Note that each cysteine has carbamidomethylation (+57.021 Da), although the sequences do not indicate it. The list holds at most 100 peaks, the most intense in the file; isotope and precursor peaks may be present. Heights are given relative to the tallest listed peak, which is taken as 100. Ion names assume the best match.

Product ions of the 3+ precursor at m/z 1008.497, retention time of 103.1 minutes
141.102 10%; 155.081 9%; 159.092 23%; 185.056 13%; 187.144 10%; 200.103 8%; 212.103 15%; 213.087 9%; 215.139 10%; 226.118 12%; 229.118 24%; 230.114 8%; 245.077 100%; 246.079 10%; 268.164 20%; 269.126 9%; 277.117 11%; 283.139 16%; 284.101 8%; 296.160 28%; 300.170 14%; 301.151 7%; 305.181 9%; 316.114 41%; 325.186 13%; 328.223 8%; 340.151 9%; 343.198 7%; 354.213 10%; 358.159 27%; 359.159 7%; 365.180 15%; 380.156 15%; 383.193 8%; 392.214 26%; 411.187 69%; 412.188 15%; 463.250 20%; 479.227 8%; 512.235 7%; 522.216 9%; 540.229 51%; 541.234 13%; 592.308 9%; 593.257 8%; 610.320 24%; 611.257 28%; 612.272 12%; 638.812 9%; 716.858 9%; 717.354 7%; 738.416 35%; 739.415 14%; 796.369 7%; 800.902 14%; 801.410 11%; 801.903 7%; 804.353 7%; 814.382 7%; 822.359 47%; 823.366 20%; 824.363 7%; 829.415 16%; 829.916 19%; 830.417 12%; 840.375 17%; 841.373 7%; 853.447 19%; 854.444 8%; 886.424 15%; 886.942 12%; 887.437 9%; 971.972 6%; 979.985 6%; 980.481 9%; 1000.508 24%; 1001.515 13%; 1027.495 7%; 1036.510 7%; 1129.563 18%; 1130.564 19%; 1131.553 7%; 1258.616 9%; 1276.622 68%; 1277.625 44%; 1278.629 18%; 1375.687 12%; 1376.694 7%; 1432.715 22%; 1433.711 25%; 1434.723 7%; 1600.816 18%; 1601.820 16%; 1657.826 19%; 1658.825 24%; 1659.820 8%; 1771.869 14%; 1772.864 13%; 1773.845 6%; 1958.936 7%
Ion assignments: y3 at 305.181; y4 at 392.214; y5 at 463.250; y6 at 610.320; y7 at 738.416; y8 at 853.447; y9 at 1000.508; y10 at 1129.563; y11 at 1276.622; y11(2+) at 638.812; y12 at 1375.687; y13 at 1432.715; y13(2+) at 716.858; y15 at 1600.816; y15(2+) at 800.902; y16 at 1657.826; y16(2+) at 829.415; y17 at 1771.869; y17(2+) at 886.424; b3 at 296.160; b4 at 411.187; b5 at 540.229; b8 at 840.375; y6-H2O at 592.308; y11-H2O at 1258.616; y19-NH3(2+) at 1027.495; b5-H2O at 522.216; b6-H2O at 593.257; b8-H2O at 822.359; a2 at 155.081; a3 at 268.164; a4 at 383.193; a5 at 512.235; internal TI-CO at 187.144; internal AQ at 200.103; internal QT-H2O at 212.103; internal TI at 215.139; internal GPA at 226.118; internal ID at 229.118; internal QT at 230.114; internal DE at 245.077; internal NGP at 269.126; internal FE at 277.117; internal GPAG at 283.139; internal LW at 300.170; internal AQT at 301.151; internal DEA at 316.114; internal PAGV at 325.186; internal TIL at 328.223; internal IDE-H2O at 340.151; internal QTI at 343.198; internal IDE at 358.159; W immonium at 159.092; internal DE+i at 246.079; internal IDE+i at 359.159; b4+i at 412.188; b5+i at 541.234; y13(2+)+i at 717.354; y7+i at 739.415; y15(2+)+i at 801.410; b8-H2O+i at 823.366; b8-H2O+2i at 824.363; y16(2+)+i at 829.916; y16(2+)+2i at 830.417; b8+i at 841.373; y8+i at 854.444; y9+i at 1001.515; y10+i at 1130.564; y11+i at 1277.625; y11+2i at 1278.629; y12+i at 1376.694; y13+i at 1433.711; y13+2i at 1434.723; y15+i at 1601.820; y16+i at 1658.825; y16+2i at 1659.820; y17+i at 1772.864
Possible sequences:
1. [-17.0265]-QAIDEAQTILWNGPAGVFEFDKFASGTK (prob. 0.99)
PTMs: cyclisation to pyroglutamate on the N-terminus
Calculated mass: 3022.4713 Da
Backbone bonds with an ion: 18 of 27
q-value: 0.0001
Observed mass: 3022.469 Da

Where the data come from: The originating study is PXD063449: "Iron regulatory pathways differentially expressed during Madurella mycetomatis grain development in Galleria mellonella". Sample origin: Madurella mycetomatis. Sample details: strain: MM55; material: mycelia; treatment: iron limitation; time: 7 days; medium: iron-deplete yeast nitrogen base with glucose and glutamine, pH 6.5; extract: SDS lysate, FASP tryptic digest. Peptides were produced with trypsin as the protease. The instrument in this experiment was Q Exactive; ions were fragmented by HCD.